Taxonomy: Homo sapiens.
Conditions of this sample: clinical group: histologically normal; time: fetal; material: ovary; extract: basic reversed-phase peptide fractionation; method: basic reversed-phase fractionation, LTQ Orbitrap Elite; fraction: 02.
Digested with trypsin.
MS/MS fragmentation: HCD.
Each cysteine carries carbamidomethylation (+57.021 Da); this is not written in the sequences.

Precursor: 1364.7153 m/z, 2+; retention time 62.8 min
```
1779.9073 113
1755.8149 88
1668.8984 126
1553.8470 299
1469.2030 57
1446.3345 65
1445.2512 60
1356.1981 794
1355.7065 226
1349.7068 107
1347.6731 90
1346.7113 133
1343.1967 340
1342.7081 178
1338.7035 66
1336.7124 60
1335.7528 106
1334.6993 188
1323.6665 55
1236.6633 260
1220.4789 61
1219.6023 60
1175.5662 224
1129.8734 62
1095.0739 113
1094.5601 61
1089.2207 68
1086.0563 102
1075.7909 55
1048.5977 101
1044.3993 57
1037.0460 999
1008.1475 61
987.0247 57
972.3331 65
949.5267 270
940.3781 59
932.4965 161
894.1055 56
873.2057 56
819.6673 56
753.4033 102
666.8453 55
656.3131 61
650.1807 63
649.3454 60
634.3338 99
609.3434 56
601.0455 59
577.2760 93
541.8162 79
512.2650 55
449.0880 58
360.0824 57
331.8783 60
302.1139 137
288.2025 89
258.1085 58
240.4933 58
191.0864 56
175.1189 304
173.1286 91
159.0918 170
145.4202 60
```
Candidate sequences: {"GAEIVADTFRDFAVSTVPVSGPSHLR": 0.90}
Mods: none; Molecular formula: C121H190N34O38; Monoisotopic mass: 2727.3980 Da; Matched intensity: 56%; Bonds covered: 13 of 25; From protein: Putative hydrolase DDAH2 (DDAH2, O95865); Residues: 148-173; Precursor neutral mass: 2727.416 Da
Fragment assignments: 175.12 (y1+), 288.20 (y2+), 609.34 (y5+), 753.40 (y7+), 949.53 (y9+), 1048.60 (y10+), 1236.66 (y12+), 1335.75 (y13+), 1553.85 (y15+), 1668.90 (y16+), 1037.05 (y19++), 1094.56 (y20++), 258.11 (b3+), 656.31 (b7+), 1175.57 (b11+), 1779.91 (b17+), 649.35 (y6-NH3+), 932.50 (y9-NH3+), 1086.06 (y20-NH3++), 1355.71 (prec-H2O++), 1356.20 (prec-NH3++)